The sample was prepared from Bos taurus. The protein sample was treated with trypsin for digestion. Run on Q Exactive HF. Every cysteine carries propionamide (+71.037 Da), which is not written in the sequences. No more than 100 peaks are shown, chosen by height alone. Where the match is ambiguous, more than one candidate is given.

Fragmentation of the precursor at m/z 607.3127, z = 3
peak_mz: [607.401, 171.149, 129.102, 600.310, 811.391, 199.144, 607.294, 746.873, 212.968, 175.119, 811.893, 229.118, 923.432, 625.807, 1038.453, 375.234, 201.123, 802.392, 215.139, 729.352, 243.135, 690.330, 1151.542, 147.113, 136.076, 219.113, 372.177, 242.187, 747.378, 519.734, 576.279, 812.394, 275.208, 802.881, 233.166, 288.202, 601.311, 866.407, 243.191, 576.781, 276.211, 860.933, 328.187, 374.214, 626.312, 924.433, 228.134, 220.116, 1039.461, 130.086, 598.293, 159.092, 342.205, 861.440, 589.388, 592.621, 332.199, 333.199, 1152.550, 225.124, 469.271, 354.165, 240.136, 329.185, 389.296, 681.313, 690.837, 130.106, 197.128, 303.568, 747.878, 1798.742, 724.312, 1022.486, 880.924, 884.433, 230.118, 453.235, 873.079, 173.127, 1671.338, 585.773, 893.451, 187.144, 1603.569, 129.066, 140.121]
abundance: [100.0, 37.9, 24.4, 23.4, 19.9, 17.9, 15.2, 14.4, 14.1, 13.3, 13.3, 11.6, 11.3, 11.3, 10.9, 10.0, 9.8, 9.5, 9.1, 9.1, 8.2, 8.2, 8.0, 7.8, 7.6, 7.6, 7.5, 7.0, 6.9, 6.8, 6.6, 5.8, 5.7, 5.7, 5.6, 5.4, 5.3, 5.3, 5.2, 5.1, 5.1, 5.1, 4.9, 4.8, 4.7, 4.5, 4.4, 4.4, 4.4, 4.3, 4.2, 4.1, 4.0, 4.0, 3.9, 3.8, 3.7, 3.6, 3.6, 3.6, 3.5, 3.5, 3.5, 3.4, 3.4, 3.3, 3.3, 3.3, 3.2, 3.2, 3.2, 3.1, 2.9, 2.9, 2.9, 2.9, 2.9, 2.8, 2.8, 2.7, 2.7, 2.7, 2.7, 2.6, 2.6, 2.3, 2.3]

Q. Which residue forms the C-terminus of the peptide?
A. R = arginine.

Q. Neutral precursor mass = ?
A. Neutral mass: 1818.916 Da; formula: (m/z − 1.00728) × 3.

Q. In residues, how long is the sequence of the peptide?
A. Residue count: 16.

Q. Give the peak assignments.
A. 175.12 y1 +R, 374.21 y3 +AQ, 600.31 y5 +PE, 729.35 y6 +E, 866.41 y7 +H, 923.43 y8 +G, 1038.45 y9 +D, 519.73 y9^2, 1151.54 y10 +L, 576.28 y10^2, 625.81 y11^2 +V, 690.33 y12^2 +E, 746.87 y13^2 +L, 811.39 y14^2 +E, 860.93 y15^2 +V, 199.14 b2 +VV, 328.19 b3 +E, 802.39 y14-18^2, 802.88 y14-17^2, 171.15 a2, 201.12 int VE-28, 215.14 int EL-28, 225.12 int EL-18, 229.12 int VE, 243.14 int EL, 354.17 int ELE-18, 372.18 int ELE, 576.78 y10^2 13C, 601.31 y5 13C, 626.31 y11^2 13C, 690.84 y12^2 13C, 747.38 y13^2 13C, 747.88 y13^2 13C2, 811.89 y14^2 13C, 812.39 y14^2 13C2, 861.44 y15^2 13C, 924.43 y8 13C, 1039.46 y9 13C, 1152.55 y10 13C

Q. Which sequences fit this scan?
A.
* VVELEVLDGHEPEAQR | 0.99

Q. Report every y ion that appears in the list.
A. y1, y3, y5, y6, y7, y8, y9, y10, y11, y12, y13, y14 and y15.

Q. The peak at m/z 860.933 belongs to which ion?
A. m/z 860.933 is assigned as y15^2, that is, the last 15 residues (VELEVLDGHEPEAQR), charge 2+.

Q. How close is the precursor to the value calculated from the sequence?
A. The computed m/z is 607.3110; the error is therefore +2.8 ppm.

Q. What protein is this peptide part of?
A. Acyl-CoA thioesterase 4 (DNAL1, F1MS49), residues 103 to 118.